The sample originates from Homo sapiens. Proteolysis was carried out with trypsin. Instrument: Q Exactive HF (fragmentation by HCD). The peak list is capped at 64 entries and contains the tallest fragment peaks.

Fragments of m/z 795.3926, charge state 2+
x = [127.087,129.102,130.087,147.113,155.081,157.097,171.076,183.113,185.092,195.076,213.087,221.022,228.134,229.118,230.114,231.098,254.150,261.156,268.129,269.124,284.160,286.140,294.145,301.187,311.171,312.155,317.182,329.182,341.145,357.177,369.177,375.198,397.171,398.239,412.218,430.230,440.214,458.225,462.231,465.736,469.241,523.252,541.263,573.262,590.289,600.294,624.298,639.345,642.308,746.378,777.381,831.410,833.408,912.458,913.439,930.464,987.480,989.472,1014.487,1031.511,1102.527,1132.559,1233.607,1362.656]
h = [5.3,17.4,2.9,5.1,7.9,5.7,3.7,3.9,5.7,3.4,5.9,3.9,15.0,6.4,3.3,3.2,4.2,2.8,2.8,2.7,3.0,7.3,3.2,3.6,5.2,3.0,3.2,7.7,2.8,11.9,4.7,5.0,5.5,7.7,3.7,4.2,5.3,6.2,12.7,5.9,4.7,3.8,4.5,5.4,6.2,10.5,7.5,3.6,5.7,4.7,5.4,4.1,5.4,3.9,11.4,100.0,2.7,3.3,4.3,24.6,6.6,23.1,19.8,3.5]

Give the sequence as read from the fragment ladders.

The precursor sits at m/z 795.3926 with charge 2+, so the neutral mass is 1588.771 Da.

y series read C-terminus first; origin at water plus a proton (19.018):
y1 147.113: +128.095 = K
y2 261.156: +114.043 = N
y3 375.198: +114.042 = N
y4 462.231: +87.033 = S
y5 590.289: +128.058 = Q
y ion 746.378: +156.089 = possibly R, or G + V (order not shown)
y ion 833.408: +87.030 = S
y ion 930.464: +97.056 = P
y ion 1031.511: +101.047 = T
y ion 1132.559: +101.048 = T
y ion 1233.607: +101.048 = T
y ion 1362.656: +129.049 = E
Subtract the last y ion from the whole peptide (MH+): 227.12 = possibly A + R, or L/I + N, or Q + V (order not shown)

b ions: N-terminus first, starting mass one proton (1.007):
b ion 228.134: +227.127 = possibly A + R, or L/I + N, or Q + V (order not shown)
b ion 357.177: +129.043 = E
b ion 458.225: +101.048 = T

Combined: (227.127 Da)ETTTPS(156.089 Da)QSNNK. These steps give only the mass of each gap.

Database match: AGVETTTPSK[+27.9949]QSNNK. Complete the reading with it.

227.127: AGV, 227.127 by calculation
156.089: K[+27.9949], 156.090 by calculation
Whole peptide: calculated 1588.769 Da, measured 1588.771.

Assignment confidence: 0.90
Fragment matches: 930.46 y8 | 1031.51 y9 | 1132.56 y10 | 1233.61 y11 | 129.10 y1-H2O | 228.13 b3 | 462.23 y4 | 357.18 b4 | 913.44 y8-NH3 | 329.18 a4 | 286.14 internal GVE | 229.12 internal VE | 458.23 b5 | 590.29 y5 | 465.74 y8++ | 213.09 internal ET-H2O | 642.31 b7-H2O | 157.10 internal GV | 185.09 internal PS | 833.41 y7 | 573.26 y5-NH3 | 440.21 b5-H2O | 147.11 y1 | 375.20 y3 | 746.38 y6 | 469.24 internal PSK[+27.9949]Q | 541.26 b6-H2O | 1014.49 y9-NH3 | 430.23 a5 | 912.46 y8-H2O | 1362.66 y12 | 231.10 internal ET | 130.09 y1-NH3 | 261.16 y2 | 268.13 internal GVE-H2O